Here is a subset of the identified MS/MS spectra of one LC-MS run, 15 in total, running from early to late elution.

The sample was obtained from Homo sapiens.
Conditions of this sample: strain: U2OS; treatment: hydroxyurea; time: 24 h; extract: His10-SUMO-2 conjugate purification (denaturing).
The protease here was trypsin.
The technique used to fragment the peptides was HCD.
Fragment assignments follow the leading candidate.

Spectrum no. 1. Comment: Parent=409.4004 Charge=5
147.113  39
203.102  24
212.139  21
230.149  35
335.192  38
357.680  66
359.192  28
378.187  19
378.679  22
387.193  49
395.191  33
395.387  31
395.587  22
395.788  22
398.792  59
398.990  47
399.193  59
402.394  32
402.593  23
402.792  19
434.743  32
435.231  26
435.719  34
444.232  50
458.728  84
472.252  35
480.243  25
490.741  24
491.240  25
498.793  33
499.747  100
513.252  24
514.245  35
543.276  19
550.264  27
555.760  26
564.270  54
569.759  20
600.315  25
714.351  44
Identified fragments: 147.113 y1, 335.192 y3, 472.252 y4, 600.315 y5, 714.351 y6, 357.680 y6(2+), 458.728 y8(2+), 230.149 b2, 359.192 b3, 387.193 b6(2+), 435.719 b7(2+), 499.747 b8(2+), 564.270 b9(2+), 399.193 y7-H2O(2+), 514.245 y9-H2O(2+), 212.139 b2-H2O, 378.187 b6-H2O(2+), 378.679 b6-NH3(2+), 490.741 b8-H2O(2+), 491.240 b8-NH3(2+), 555.760 b9-NH3(2+), 203.102 int. TT
Rank 1: KTEEERPQETTNQHSTK
Confidence in the match: 0.99
Order not fixed by the main ion series: K1-T2, E4-R6, S15-T16

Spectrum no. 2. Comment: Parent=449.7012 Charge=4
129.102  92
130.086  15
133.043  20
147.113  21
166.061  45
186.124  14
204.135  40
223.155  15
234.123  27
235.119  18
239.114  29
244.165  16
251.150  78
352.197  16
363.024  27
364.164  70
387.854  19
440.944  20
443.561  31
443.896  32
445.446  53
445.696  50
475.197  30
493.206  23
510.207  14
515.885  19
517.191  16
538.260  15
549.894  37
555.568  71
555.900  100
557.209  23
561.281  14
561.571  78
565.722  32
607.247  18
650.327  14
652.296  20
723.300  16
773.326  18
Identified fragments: 147.113 y1, 204.135 y2, 364.164 y3, 493.206 y4, 607.247 y5, 517.191 y8(2+), 565.722 y9(2+), 773.326 y13(2+), 515.885 y13(3+), 561.571 y14(3+), 251.150 b2, 352.197 b3, 538.260 b5, 652.296 b11(2+), 129.102 y1-H2O, 130.086 y1-NH3, 186.124 y2-H2O, 475.197 y4-H2O, 557.209 y9-NH3(2+), 223.155 a2, 445.446 parent-NH3(4+), 235.119 int. PH, 239.114 int. HT, 133.043 immonium C(cam), 445.696 parent-NH3(4+) 13C
Rank 1: IHTGEKPHEC(cam)NEC(cam)GK
Confidence in the match: 0.99
Order not fixed by the main ion series: G4-E5, H8-C10

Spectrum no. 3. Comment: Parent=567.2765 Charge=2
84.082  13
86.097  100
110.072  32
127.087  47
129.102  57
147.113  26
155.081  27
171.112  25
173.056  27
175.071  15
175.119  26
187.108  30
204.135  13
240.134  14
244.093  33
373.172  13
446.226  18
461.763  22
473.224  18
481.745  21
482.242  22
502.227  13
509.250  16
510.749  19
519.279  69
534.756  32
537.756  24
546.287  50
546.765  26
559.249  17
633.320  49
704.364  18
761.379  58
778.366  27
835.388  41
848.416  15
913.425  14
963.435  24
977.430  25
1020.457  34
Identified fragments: 147.113 y1, 204.135 y2, 546.287 y6, 633.320 y7, 704.364 y8, 761.379 y9, 848.416 y10, 963.435 y11, 1020.457 y12, 171.112 b2, 373.172 b4, 129.102 y1-H2O, 187.108 y2-NH3, 473.224 y11-H2O(2+), 502.227 y12-NH3(2+), 173.056 int. GN(deam), 175.071 int. SS, 84.082 immonium K-NH3, 86.097 immonium L/I
Rank 1: LGN(deam)SGASPSSAGK
Confidence in the match: 0.99
Order not fixed by the main ion series: P8-A11

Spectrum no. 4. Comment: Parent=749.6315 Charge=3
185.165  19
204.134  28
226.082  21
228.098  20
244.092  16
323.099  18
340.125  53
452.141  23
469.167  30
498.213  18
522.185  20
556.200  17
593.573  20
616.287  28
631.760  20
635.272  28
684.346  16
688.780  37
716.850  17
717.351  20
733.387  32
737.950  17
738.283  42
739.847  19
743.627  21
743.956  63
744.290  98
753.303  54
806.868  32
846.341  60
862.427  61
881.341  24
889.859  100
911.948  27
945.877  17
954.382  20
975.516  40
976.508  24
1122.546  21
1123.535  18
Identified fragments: 498.213 y3, 635.272 y4, 631.760 y9(2+), 688.780 y10(2+), 753.303 y11(2+), 846.341 y12(2+), 889.859 y13(2+), 954.382 y14(2+), 226.082 b2, 340.125 b3, 469.167 b4, 556.200 b5, 881.341 y13-NH3(2+), 323.099 b3-NH3, 452.141 b4-NH3, 743.627 parent-H2O(3+), 743.956 parent-NH3(3+), 244.092 int. NE, 744.290 parent-NH3(3+) 13C
Rank 1: (pyro)-QNNESWENHTTC(cam)QHC(cam)YR
Confidence in the match: 0.99
Order not fixed by the main ion series: Q1-N2, H9-Q13, C15-R17

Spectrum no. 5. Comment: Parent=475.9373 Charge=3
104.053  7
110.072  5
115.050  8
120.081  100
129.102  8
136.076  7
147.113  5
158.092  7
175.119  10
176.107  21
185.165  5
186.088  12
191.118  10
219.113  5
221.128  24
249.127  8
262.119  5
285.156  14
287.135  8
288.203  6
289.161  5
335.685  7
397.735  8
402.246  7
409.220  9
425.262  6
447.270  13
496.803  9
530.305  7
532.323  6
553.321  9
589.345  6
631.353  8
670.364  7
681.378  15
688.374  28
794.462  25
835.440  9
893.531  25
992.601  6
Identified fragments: 175.119 y1, 288.203 y2, 425.262 y3, 553.321 y4, 681.378 y5, 794.462 y6, 397.735 y6(2+), 893.531 y7, 447.270 y7(2+), 992.601 y8, 496.803 y8(2+), 532.323 y9(2+), 589.345 y10(2+), 158.092 y1-NH3, 631.353 y11-NH3(2+), 221.128 a2, 186.088 int. NA, 285.156 int. NAV, 287.135 int. TNA, 110.072 immonium H, 120.081 immonium F
Rank 1: FTNAVVLQQHIR
Confidence in the match: 0.99
Order not fixed by the main ion series: F1-T2

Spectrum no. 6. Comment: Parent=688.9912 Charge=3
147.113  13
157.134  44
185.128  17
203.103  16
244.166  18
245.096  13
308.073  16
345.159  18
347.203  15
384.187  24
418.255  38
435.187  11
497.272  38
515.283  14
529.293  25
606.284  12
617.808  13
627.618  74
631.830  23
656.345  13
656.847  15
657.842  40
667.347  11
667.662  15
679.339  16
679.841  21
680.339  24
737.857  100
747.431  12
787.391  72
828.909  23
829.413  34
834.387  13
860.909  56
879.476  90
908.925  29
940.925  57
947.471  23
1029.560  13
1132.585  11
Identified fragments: 347.203 y3, 529.293 y10(2+), 657.842 y13(2+), 737.857 y14(2+), 787.391 y15(2+), 860.909 y16(2+), 940.925 y17(2+), 627.618 y17(3+), 185.128 b2, 345.159 b3, 828.909 y16-CH4SO(2+), 908.925 y17-CH4SO(2+), 157.134 a2, 667.662 parent-CH4SO(3+), 829.413 y16-CH4SO(2+) 13C
Rank 1: ALC(cam)M(ox)VC(cam)GAEIRAPSADTAR
Confidence in the match: 0.90
Order not fixed by the main ion series: A1-L2, G7-E9, I10-D16, T17-R19

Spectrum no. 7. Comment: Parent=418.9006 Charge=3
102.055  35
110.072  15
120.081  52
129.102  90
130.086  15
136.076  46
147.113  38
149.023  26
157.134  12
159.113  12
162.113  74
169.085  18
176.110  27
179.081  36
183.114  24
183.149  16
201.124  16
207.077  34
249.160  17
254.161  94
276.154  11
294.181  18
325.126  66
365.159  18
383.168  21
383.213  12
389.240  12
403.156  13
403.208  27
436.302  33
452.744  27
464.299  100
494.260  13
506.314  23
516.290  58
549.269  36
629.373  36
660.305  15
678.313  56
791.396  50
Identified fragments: 147.113 y1, 276.154 y2, 389.240 y3, 549.269 y4, 678.313 y5, 791.396 y6, 452.744 y7(2+), 254.161 b2, 176.110 b3(2+), 464.299 b4, 129.102 y1-H2O, 130.086 y1-NH3, 660.305 y5-H2O, 436.302 a4, 102.055 immonium E
Rank 1: RPPILEC(cam)LEK
Confidence in the match: 0.99
Order not fixed by the main ion series: R1-P2

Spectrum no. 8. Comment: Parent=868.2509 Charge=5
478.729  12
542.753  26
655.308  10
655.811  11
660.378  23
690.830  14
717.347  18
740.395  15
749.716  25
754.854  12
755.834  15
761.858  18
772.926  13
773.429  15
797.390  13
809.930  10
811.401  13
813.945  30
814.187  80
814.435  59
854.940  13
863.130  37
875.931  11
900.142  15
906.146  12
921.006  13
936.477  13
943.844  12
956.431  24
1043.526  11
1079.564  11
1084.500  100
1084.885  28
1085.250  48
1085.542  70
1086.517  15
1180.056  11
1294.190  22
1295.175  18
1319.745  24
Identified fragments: 740.395 y6, 1319.745 y11, 660.378 y11(2+), 772.926 y13(2+), 921.006 y16(2+), 1294.190 y23(2+), 863.130 y23(3+), 956.431 b9, 478.729 b9(2+), 1084.500 b10, 542.753 b10(2+), 655.308 b12(2+), 690.830 b13(2+), 754.854 b14(2+), 811.401 b15(2+), 655.811 b12(2+) 13C, 773.429 y13(2+) 13C
Rank 1: SPVRGQDSEQPQAQLQPEAQLHAPAQPQPQLQLQLQSHK as its M+1 isotope
Confidence in the match: 0.90
Order not fixed by the main ion series: S1-E9, P11-Q12, P17-A23, P24-Q26, P27-Q28, P29-L33, Q34-K39

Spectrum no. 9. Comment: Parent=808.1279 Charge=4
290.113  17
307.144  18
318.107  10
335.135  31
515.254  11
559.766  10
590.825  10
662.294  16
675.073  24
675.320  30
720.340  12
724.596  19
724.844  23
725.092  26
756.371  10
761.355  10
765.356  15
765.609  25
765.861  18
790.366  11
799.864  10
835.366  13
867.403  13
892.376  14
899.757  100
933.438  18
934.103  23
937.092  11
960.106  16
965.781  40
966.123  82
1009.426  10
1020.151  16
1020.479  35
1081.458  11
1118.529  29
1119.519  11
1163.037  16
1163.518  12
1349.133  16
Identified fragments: 307.144 y2, 1118.529 y9, 559.766 y9(2+), 1163.037 y19(2+), 867.403 y21(3+), 1349.133 y22(2+), 899.757 y22(3+), 933.438 y23(3+), 965.781 y24(3+), 724.596 y24(4+), 1020.151 y25(3+), 765.356 y25(4+), 335.135 b2, 290.113 y2-NH3, 720.340 y12-H2O(2+), 318.107 b2-NH3, 724.844 y24(4+) 13C, 725.092 y24(4+) 13C2, 765.609 y25(4+) 13C, 765.861 y25(4+) 13C2, 966.123 y24(3+) 13C, 1020.479 y25(3+) 13C
Rank 1: (carb)-QYPTPFQLQC(cam)HIESTHTPHEFSTIC(cam)K
Confidence in the match: 0.90
Order not fixed by the main ion series: F6-Q7, L8-T17, P18-I24, C25-K26

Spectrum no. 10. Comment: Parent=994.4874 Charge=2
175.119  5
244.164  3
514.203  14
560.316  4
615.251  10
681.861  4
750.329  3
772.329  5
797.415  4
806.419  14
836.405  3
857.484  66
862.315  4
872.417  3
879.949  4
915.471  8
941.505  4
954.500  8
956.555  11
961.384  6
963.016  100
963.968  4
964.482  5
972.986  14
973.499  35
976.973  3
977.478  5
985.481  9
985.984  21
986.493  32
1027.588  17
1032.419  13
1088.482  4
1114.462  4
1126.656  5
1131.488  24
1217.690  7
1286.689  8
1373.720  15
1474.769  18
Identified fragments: 175.119 y1, 560.316 y5, 857.484 y8, 956.555 y9, 1027.588 y10, 1126.656 y11, 1286.689 y12, 1373.720 y13, 1474.769 y14, 806.419 y15(2+), 879.949 y16(2+), 915.471 y17(2+), 514.203 b4, 615.251 b5, 862.315 b7, 961.384 b8, 1032.419 b9, 1131.488 b10, 797.415 y15-H2O(2+), 985.481 parent-H2O(2+)
Rank 1: (carb)-DAFHTSC(cam)VAVPSISQGLR
Confidence in the match: 0.99
Order not fixed by the main ion series: P11-I13, S14-L17

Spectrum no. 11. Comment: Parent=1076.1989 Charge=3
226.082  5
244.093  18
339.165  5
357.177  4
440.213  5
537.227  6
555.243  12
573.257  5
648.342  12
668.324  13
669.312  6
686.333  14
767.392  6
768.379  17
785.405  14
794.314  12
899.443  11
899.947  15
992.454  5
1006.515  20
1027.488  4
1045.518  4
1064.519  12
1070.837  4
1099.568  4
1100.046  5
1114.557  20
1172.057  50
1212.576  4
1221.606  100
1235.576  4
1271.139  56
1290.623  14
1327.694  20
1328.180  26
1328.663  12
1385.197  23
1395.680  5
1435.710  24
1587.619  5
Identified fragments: 648.342 y12(2+), 899.443 y17(2+), 1006.515 y19(2+), 1114.557 y21(2+), 1172.057 y22(2+), 1271.139 y24(2+), 1327.694 y25(2+), 1385.197 y26(2+), 1435.710 y27(2+), 244.093 b2, 357.177 b3, 573.257 b5, 686.333 b6, 785.405 b7, 1221.606 b22(2+), 226.082 b2-H2O, 339.165 b3-H2O, 440.213 b4-H2O, 555.243 b5-H2O, 668.324 b6-H2O, 669.312 b6-NH3, 767.392 b7-H2O, 768.379 b7-NH3, 1212.576 b22-H2O(2+), 899.947 y17(2+) 13C
Rank 1: ENLTDLVVDTDTLGESTQPQREGAQVPTGR
Confidence in the match: 0.90
Order not fixed by the main ion series: E1-N2, T10-D11, T12-L13, G14-Q18, P19-E22, G23-R30

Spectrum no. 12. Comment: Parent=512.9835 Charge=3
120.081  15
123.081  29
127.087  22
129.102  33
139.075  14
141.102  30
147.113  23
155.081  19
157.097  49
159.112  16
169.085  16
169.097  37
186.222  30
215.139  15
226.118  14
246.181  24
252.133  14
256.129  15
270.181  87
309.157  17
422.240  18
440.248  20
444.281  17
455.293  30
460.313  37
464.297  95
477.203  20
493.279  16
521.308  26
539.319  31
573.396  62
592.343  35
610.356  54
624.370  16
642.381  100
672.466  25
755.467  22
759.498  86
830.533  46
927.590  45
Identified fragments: 147.113 y1, 246.181 y2, 460.313 y4, 573.396 y5, 672.466 y6, 759.498 y7, 830.533 y8, 927.590 y9, 464.297 y9(2+), 155.081 b2, 226.118 b3, 440.248 b5, 539.319 b6, 610.356 b7, 129.102 y1-H2O, 455.293 y9-H2O(2+), 309.157 b4-H2O, 422.240 b5-H2O, 521.308 b6-H2O, 592.343 b7-H2O, 127.087 a2, 141.102 int. PA-CO, 169.097 int. PA, 215.139 int. TL, 256.129 int. PAS
Rank 1: GPATLVAPASVITIVK
Confidence in the match: 0.99
Order not fixed by the main ion series: G1-P2, T4-L5, T13-I14

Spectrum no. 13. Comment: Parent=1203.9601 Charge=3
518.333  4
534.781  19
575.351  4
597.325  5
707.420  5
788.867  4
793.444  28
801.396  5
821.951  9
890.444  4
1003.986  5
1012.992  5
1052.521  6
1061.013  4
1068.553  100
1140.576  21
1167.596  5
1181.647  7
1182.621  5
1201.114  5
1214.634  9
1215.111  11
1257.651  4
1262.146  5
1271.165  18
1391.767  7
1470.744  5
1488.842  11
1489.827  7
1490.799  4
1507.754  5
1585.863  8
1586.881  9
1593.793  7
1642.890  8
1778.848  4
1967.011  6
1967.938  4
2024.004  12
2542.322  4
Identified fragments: 801.396 y8, 1068.553 y11, 534.781 y11(2+), 1181.647 y12, 1391.767 y14, 1488.842 y15, 1585.863 y16, 793.444 y16(2+), 1642.890 y17, 821.951 y17(2+), 597.325 b6, 1593.793 b15, 1778.848 b17, 2024.004 b20, 1061.013 b21(2+), 1214.634 b24(2+), 1271.165 b25(2+), 1003.986 b20-NH3(2+), 1052.521 b21-NH3(2+), 1262.146 b25-H2O(2+), 518.333 int. PPPLI, 575.351 int. PPLIPG
Rank 1: TPLLGDGPRAPFNQEGQSTGPPPLIPGLGQQGAQGR as its M+1 isotope
Confidence in the match: 0.90
Order not fixed by the main ion series: T1-D6, G7-E15, G16-Q17, S18-T19, P23-L24, P26-L28, G29-R36

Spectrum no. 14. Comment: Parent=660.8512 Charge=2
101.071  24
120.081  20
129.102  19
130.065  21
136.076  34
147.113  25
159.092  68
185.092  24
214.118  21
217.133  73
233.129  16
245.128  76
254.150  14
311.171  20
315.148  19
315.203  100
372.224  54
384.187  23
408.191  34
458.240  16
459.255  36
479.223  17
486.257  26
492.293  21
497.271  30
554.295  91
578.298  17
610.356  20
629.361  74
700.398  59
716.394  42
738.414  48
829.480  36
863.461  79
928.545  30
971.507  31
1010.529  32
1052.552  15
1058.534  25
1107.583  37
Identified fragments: 147.113 y1, 372.224 y4, 459.255 y5, 629.361 y7, 700.398 y8, 863.461 y9, 1010.529 y10, 1107.583 y11, 554.295 y11(2+), 214.118 b2, 311.171 b3, 458.240 b4, 129.102 y1-H2O, 185.092 int. SP, 217.133 int. PF-CO, 245.128 int. PF, 408.191 int. PFY, 120.081 immonium F, 136.076 immonium Y
Rank 1: (carb)-GLPFYAGLSPAGK
Confidence in the match: 0.99
Order not fixed by the main ion series: G1-L2, G7-L8, P10-G12

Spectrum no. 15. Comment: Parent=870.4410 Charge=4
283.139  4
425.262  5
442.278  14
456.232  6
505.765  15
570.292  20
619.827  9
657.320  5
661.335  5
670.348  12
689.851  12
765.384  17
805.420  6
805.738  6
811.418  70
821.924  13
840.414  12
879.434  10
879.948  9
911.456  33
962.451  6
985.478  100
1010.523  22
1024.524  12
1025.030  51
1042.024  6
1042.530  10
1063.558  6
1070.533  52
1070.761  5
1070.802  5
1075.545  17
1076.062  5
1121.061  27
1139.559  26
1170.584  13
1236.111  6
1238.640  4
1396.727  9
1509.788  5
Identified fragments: 425.262 y3, 765.384 y12(2+), 821.924 y13(2+), 879.434 y14(2+), 985.478 y16(2+), 657.320 y16(3+), 1042.024 y17(2+), 1070.533 y18(2+), 1121.061 y19(2+), 1170.584 y20(2+), 840.414 b7, 911.456 b8, 456.232 b8(2+), 1010.523 b9, 505.765 b9(2+), 1139.559 b10, 570.292 b10(2+), 1238.640 b11, 619.827 b11(2+), 670.348 b12(2+), 1396.727 b13, 1509.788 b14, 661.335 b12-H2O(2+), 689.851 b13-H2O(2+), 1042.530 y17(2+) 13C
Rank 1: (carb)-LIRDSPDAVEVTGLPDDIPFRNPNTYDIHR
Confidence in the match: 0.90
Order not fixed by the main ion series: L1-D7, P15-D16, P19-D27, I28-R30